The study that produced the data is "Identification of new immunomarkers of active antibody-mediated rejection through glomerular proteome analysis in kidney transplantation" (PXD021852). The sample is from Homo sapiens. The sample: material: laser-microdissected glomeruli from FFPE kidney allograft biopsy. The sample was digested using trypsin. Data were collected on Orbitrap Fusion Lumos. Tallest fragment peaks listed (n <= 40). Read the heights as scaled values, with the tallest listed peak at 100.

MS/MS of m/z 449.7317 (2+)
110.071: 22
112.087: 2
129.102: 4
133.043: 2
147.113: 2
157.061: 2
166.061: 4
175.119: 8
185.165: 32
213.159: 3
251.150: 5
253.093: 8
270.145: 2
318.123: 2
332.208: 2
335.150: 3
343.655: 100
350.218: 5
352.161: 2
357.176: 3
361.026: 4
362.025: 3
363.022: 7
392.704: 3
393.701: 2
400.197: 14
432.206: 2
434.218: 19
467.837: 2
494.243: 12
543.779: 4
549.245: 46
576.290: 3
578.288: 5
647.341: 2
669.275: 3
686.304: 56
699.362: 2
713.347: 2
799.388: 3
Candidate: VIHDVC(cam)R - firm
Chemical formula: C37H63N13O11S
Calculated monoisotopic mass: 897.4491 Da
Protein match: Fibrillin-1 (FBN1, P35555)
Neutral mass: 897.449 Da
Stretches of unproven order: none
Identified fragments:
m/z 175.12: y1
m/z 335.15: y2
m/z 434.22: y3
m/z 549.25: y4
m/z 686.30: y5
m/z 343.66: y5(2+)
m/z 799.39: y6
m/z 400.20: y6(2+)
m/z 213.16: b2
m/z 350.22: b3
m/z 318.12: y2-NH3
m/z 669.28: y5-NH3
m/z 332.21: b3-H2O
m/z 185.17: a2
m/z 251.15: internal-IH
m/z 253.09: internal-HD
m/z 352.16: internal-HDV
m/z 110.07: immonium H
m/z 112.09: immonium R-NH3
m/z 133.04: immonium C(cam)